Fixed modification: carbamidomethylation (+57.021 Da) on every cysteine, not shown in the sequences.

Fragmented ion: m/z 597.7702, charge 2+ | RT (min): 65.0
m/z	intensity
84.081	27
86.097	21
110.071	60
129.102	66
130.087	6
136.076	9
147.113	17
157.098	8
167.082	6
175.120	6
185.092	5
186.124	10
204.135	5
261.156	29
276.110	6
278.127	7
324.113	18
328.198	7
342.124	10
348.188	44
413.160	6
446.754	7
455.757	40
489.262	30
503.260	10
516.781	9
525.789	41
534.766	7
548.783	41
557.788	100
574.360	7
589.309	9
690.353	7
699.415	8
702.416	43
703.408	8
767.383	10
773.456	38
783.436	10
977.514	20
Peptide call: M(ox)GHAGAIIS(ph)GGK [99%]
Elemental formula: C46H80N15O18PS
Calculated mass: 1193.5264 Da
Matched intensity: 41%
Bond coverage: 6 of 11
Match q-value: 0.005
Source protein: Succinate--CoA ligase [ADP/GDP-forming] subunit alpha, mitochondrial (sucl-1, P53596)
Location: 275-286
Taxon: Caenorhabditis elegans
Assigned peaks: 129.102 = y1-H2O; 110.071 = immonium H; 548.783 = p-H3PO4^2+; 261.156 = y3; 84.081 = immonium K-NH3; 86.097 = immonium L/I; 324.113 = b3-H2O; 147.113 = y1; 767.383 = b8; 342.124 = b3; 186.124 = y2-H2O; 446.754 = y10-H3PO4^2+; 278.127 = b3-CH4SO; 413.160 = b4; 130.087 = y1-NH3; 204.135 = y2

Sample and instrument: Organism of origin: Caenorhabditis elegans. The protease here was trypsin. Mass spectrometer Q Exactive HF, fragmentation HCD.